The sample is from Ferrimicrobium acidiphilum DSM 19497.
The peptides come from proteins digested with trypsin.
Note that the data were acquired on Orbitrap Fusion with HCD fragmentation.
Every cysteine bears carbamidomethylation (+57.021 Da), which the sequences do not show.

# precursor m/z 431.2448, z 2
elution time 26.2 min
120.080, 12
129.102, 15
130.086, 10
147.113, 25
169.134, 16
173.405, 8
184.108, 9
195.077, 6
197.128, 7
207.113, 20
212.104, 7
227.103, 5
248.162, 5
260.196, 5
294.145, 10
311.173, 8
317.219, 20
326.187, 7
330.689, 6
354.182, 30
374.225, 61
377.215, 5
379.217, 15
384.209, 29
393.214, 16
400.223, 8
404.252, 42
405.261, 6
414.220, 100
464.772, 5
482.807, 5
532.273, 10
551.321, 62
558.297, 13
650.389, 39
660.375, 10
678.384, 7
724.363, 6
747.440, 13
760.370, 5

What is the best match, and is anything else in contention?
NPVFSGLK, 99%

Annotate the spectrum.
- 551.321: y5
- 374.225: y7++
- 404.252: y4
- 650.389: y6
- 147.113: y1
- 317.219: y3
- 169.134: internal PV-CO
- 129.102: y1-H2O
- 747.440: y7
- 120.080: Imm-F
- 130.086: y1-NH3
- 294.145: b3-NH3
- 184.108: a2
- 311.173: b3
- 197.128: internal PV
- 212.104: b2
- 195.077: b2-NH3
- 260.196: y2